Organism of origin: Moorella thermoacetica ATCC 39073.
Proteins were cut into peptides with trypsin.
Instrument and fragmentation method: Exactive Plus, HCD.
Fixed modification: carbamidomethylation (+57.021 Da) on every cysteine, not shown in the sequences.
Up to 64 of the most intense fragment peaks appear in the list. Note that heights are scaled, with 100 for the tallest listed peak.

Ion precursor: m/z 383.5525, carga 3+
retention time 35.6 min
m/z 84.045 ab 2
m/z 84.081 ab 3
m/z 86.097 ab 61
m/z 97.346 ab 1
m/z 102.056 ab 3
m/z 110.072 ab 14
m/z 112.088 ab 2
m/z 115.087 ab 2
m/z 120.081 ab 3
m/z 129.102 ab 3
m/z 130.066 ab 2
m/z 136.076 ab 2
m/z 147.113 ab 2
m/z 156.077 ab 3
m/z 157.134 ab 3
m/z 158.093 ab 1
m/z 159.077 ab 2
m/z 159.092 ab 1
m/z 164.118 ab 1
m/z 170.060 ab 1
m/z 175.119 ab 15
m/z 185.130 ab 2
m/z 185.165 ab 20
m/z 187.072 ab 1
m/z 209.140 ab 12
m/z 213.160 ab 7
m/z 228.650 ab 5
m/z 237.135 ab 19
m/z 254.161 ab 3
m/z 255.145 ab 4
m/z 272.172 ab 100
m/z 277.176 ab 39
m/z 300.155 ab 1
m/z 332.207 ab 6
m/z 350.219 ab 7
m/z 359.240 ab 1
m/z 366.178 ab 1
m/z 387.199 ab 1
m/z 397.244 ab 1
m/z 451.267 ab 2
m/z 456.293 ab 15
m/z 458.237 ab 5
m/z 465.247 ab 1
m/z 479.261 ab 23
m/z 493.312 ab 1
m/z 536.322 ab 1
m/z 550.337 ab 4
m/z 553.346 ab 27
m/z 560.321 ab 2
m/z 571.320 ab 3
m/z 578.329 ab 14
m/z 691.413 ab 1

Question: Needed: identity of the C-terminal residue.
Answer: Residue: arginine (R).

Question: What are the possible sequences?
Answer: HVIEVLADPR
Assignment confidence: 99%

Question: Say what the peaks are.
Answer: 84.05: Imm-E-H2O; 86.10: Imm-L/I; 102.06: Imm-E; 110.07: Imm-H; 112.09: Imm-R-NH3; 157.13: internal-LA-CO; 158.09: y1-NH3; 159.08: internal-AD-CO; 175.12: y1; 185.13: internal-LA; 185.17: internal-VI-CO; 187.07: internal-AD; 209.14: a2; 213.16: internal-VI; 237.14: b2; 254.16: y2-H2O; 255.15: y2-NH3; 272.17: y2; 300.16: internal-LAD; 332.21: b3-H2O; 350.22: b3; 387.20: y3; 451.27: a4; 458.24: y4; 479.26: b4; 550.34: a5; 560.32: b5-H2O; 571.32: y5; 578.33: b5; 691.41: b6

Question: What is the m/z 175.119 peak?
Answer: The ion at m/z 175.119 is y1, corresponding to the last residue (R), charge 1+.

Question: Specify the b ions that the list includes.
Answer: b2, b3, b4, b5 and b6.

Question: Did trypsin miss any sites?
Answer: Count: 0.

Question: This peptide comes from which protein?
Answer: Cysteine-rich domain-containing protein (Moth_1195, Q2RJ80), residues 121 to 130.